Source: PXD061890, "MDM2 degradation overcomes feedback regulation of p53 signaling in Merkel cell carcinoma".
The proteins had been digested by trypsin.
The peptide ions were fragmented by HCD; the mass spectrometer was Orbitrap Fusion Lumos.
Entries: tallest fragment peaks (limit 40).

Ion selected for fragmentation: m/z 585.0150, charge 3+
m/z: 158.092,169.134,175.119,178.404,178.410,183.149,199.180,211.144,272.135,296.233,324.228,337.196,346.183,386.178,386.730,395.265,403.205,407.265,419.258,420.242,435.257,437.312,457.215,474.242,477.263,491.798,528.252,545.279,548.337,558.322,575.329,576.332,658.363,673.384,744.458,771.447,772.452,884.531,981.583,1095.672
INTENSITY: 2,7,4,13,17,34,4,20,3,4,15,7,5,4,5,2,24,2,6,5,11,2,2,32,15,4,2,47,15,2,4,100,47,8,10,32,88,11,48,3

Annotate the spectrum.
158.092,y(1)-NH3
175.119,y(1)
183.149,internal-PL-CO
211.144,internal-PL
272.135,y(3)-NH3
324.228,internal-PLI
346.183,y(4)
386.178,y(5)-NH3
403.205,y(5)
407.265,internal-PVPL
420.242,b(1)
437.312,internal-PLII
457.215,y(6)-NH3
474.242,y(6)
477.263,b(2)
528.252,y(7)-NH3
545.279,y(7)
548.337,a(3)
558.322,b(3)-H2O
576.332,b(3)
658.363,y(8)
673.384,b(4)
744.458,a(5)
771.447,y(9)
772.452,b(5)
884.531,y(10)
981.583,y(11)
1095.672,b(8)

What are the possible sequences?
[+304.2071]-DGVPVPLIIAAGGGGR
Posterior probability: 99%

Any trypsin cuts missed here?
No site was missed.

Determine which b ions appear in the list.
b1, b2, b3, b4, b5 and b8.

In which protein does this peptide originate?
ALK tyrosine kinase receptor (ALK, Q9UM73), residues 832 to 847.

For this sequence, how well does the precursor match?
theoretical_mz=585.0146; error=+0.7 ppm.